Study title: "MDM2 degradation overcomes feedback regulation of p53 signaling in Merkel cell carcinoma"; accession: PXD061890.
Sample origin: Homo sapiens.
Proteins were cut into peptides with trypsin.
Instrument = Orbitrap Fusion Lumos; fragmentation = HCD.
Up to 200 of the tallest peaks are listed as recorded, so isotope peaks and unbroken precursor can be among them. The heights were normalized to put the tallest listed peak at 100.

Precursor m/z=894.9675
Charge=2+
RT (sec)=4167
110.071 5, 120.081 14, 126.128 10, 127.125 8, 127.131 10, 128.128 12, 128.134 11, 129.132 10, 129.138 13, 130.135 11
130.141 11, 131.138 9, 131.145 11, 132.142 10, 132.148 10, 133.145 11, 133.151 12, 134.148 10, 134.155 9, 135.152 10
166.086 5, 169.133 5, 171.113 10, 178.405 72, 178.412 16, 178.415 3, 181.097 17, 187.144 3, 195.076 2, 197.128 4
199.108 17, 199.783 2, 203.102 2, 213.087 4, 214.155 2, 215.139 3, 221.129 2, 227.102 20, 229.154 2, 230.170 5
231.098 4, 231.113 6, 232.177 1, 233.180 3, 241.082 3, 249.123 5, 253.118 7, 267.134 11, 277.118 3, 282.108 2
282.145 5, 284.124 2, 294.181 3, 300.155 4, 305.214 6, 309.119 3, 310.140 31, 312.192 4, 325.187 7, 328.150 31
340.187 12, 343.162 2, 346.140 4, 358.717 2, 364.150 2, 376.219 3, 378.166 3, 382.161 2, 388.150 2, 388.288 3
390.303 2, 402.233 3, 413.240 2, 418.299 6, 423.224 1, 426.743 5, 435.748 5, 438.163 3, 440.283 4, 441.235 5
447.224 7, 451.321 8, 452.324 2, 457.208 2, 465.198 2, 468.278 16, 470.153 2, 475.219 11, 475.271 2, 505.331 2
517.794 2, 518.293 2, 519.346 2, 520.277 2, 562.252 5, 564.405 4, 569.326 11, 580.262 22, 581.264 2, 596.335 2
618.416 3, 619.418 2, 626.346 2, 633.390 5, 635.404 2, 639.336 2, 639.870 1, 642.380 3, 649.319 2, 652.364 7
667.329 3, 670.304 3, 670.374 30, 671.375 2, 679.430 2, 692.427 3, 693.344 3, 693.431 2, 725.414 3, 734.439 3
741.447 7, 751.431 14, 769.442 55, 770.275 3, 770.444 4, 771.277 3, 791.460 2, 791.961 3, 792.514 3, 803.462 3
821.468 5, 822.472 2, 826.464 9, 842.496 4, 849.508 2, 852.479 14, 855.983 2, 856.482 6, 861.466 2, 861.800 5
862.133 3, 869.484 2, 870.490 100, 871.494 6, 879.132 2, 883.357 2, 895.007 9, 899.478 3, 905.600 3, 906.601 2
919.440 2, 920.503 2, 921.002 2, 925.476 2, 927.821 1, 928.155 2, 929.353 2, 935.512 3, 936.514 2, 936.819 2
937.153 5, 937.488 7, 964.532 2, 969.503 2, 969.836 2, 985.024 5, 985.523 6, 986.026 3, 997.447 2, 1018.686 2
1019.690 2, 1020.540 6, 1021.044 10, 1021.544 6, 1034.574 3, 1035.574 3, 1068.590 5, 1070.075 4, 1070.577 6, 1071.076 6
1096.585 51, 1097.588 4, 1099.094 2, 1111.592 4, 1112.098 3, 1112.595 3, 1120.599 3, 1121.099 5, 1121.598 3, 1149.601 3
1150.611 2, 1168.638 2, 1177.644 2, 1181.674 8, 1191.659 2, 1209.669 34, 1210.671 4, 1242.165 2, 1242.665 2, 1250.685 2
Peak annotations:
| m/z | ion |
|---|---|
| 253.118 | y2+ |
| 382.161 | y3+ |
| 580.262 | y5+ |
| 693.344 | y6+ |
| 919.440 | y8+ |
| 468.278 | b1+ |
| 569.326 | b2+ |
| 670.374 | b3+ |
| 769.442 | b4+ |
| 870.490 | b5+ |
| 1096.585 | b7+ |
| 1209.669 | b8+ |
| 364.150 | y3-H2O+ |
| 465.198 | y4-H2O+ |
| 562.252 | y5-H2O+ |
| 652.364 | b3-H2O+ |
| 751.431 | b4-H2O+ |
| 852.479 | b5-H2O+ |
| 1191.659 | b8-H2O+ |
| 440.283 | a1+ |
| 642.380 | a3+ |
| 741.447 | a4+ |
| 842.496 | a5+ |
| 1068.590 | a7+ |
| 1181.674 | a8+ |
| 171.113 | internal TP-CO |
| 181.097 | internal TP-H2O |
| 199.108 | internal TP |
| 203.102 | internal TT |
| 213.087 | internal TE-H2O |
| 227.102 | internal PE |
| 231.098 | internal TE |
| 249.123 | internal EF-CO |
| 277.118 | internal EF |
| 294.181 | internal LPT-H2O |
| 310.140 | internal TPE-H2O |
| 312.192 | internal LPT |
| 328.150 | internal TPE |
| 340.187 | internal PEL |
| 378.166 | internal TEF |
| 441.235 | internal TPEL |
| 475.219 | internal PTEF |
| 667.329 | internal PELPTE |
| 120.081 | immonium F |
| 305.214 | cleaved tag |
| 126.128 | reporter |
| 127.125 | reporter |
| 127.131 | reporter |
| 128.128 | reporter |
| 128.134 | reporter |
| 129.132 | reporter |
| 129.138 | reporter |
| 130.135 | reporter |
| 130.141 | reporter |
| 131.138 | reporter |
| 131.145 | reporter |
| 132.142 | reporter |
| 132.148 | reporter |
| 133.145 | reporter |
| 133.151 | reporter |
| 134.148 | reporter |
| 134.155 | reporter |
| 135.152 | reporter |
| 581.264 | y5+ 13C |
| 671.375 | b3+ 13C |
| 770.444 | b4+ 13C |
| 871.494 | b5+ 13C |
| 1097.588 | b7+ 13C |
| 1210.671 | b8+ 13C |
Best candidate: (tmtpro)-YTTVTPELPTEFS
P(correct): 99%
PTMs: a TMTpro tag on the N-terminus
Calculated mass: 1787.9154 Da
Precursor error: +2.8 ppm
Intensity explained: 62%
Bond coverage: 9 of 12
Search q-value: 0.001
Taxon: Homo sapiens
Neutral mass: 1787.920 Da